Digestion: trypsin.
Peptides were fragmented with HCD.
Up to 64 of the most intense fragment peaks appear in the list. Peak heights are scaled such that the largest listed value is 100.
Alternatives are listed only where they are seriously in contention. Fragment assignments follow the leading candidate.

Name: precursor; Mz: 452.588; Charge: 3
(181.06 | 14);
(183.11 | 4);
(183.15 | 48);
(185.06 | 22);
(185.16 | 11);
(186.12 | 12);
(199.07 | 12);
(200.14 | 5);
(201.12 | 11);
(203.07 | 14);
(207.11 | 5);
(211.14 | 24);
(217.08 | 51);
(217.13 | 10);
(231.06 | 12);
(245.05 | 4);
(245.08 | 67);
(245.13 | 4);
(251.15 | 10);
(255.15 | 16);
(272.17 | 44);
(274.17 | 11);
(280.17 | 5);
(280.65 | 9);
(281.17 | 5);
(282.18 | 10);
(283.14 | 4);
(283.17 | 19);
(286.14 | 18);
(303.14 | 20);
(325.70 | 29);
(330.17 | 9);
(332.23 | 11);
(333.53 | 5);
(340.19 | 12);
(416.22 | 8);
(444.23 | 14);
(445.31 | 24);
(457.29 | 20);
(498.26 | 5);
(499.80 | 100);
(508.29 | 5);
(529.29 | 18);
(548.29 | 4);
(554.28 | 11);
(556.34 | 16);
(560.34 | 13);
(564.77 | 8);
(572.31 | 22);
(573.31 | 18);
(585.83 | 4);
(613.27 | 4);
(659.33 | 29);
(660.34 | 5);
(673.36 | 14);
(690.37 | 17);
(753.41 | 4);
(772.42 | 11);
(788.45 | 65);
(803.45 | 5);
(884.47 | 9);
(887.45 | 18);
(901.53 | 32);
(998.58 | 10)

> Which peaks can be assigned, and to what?
| m/z | ion |
|---|---|
| 499.80 | y9++ |
| 245.08 | b2+ |
| 788.45 | y7+ |
| 217.08 | a2+ |
| 901.53 | y8+ |
| 445.31 | y4+ |
| 286.14 | int DLG |
| 556.34 | y10++ |
| 560.34 | y5+ |
| 340.19 | int ELP |
| 554.28 | int PIEVD |
| 332.23 | y3+ |
| 998.58 | y9+ |
| 333.53 | y9+++ |

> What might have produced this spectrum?
DELPIEVDLGKK (0.99)